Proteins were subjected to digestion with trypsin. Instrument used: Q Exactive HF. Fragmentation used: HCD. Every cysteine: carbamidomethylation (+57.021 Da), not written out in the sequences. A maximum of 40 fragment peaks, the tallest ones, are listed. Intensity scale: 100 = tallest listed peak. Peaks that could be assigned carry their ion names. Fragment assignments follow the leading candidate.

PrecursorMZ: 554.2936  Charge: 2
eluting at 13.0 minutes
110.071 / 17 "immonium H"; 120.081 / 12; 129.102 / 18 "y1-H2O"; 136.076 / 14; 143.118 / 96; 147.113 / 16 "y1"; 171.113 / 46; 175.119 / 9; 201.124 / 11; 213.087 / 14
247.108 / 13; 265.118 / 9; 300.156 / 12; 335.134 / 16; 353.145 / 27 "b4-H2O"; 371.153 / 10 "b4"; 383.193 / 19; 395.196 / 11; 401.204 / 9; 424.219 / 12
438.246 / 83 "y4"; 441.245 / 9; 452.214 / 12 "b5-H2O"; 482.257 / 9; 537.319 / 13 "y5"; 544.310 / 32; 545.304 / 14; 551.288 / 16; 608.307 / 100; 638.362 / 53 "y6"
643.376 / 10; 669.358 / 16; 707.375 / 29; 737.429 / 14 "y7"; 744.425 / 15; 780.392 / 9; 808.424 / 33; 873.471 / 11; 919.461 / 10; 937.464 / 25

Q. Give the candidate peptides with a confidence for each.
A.
  [Gln->pyro-Glu]-QATSVTVPGHK [near certain, 99%]

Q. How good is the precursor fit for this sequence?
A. The theoretical value, m/z 554.2933, yields a relative error of +0.6 ppm.

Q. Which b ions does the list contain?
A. b4.

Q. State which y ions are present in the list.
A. y1, y4, y5, y6 and y7.

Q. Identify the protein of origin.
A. protein-glutamine gamma-glutamyltransferase (tgm2l, A0A8D3AMK6), residues 535 to 545 (not unique: other genes encoding it, 1).